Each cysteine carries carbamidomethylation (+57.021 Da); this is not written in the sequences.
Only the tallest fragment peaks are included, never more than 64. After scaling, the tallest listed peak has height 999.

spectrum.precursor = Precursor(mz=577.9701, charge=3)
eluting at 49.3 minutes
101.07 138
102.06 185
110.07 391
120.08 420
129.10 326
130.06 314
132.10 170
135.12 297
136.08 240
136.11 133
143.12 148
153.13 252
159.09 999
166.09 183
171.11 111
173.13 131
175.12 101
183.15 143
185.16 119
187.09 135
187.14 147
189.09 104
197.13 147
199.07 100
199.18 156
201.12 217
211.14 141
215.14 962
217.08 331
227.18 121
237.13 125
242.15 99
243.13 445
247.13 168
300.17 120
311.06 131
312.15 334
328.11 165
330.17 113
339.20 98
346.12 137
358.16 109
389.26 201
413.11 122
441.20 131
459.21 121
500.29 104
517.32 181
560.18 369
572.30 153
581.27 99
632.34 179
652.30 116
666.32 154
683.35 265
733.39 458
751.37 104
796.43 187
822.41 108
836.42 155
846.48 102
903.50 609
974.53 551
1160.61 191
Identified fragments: 153.13 -> y(1), 389.26 -> y(3), 517.32 -> y(4), 632.34 -> y(5), 733.39 -> y(6), 846.48 -> y(7), 903.50 -> y(8), 974.53 -> y(9), 1160.61 -> y(10), 243.13 -> b(2), 358.16 -> b(3), 459.21 -> b(4), 572.30 -> b(5), 135.12 -> y(1)-H2O, 136.11 -> y(1)-NH3, 500.29 -> y(4)-NH3, 441.20 -> b(4)-H2O, 215.14 -> a(2), 330.17 -> a(3), 143.12 -> int(GL-CO), 171.11 -> int(GL), 189.09 -> int(DT-CO), 199.07 -> int(DT-H2O), 217.08 -> int(DT), 237.13 -> int(HV), 242.15 -> int(AGL), 300.17 -> int(LW), 328.11 -> int(EDT-H2O), 346.12 -> int(EDT), 101.07 -> imm Q, 102.06 -> imm E, 110.07 -> imm H, 159.09 -> imm W
Rank 1: LEDTLWAGLTDQHVK[Label:13C(6)] - 99%
PTMs: a heavy SILAC label on K15; Chemical formula: C71[13C]6H120N20O25; Theoretical neutral mass: 1730.8935 Da; Mass error: -2.9 ppm; Explained intensity: 60%; Bonds covered: 12 of 14; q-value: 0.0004; Taxon: Mus musculus; Measured neutral mass: 1730.888 Da; Residues the ladder does not order: L1-E2, H13-V14

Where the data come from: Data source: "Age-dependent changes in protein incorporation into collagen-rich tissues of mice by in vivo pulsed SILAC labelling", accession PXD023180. The sample comes from Mus musculus. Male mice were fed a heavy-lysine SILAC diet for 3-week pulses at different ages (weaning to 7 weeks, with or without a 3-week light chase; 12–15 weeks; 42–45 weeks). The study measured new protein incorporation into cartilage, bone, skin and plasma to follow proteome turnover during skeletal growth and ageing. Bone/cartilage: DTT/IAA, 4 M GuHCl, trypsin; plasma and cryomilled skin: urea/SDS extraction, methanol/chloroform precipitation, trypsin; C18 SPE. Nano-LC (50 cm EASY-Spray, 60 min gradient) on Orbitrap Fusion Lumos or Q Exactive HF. The sample: treatment: pulsed SILAC heavy lysine diet. The proteins had been digested by trypsin. Precursors were fragmented using HCD.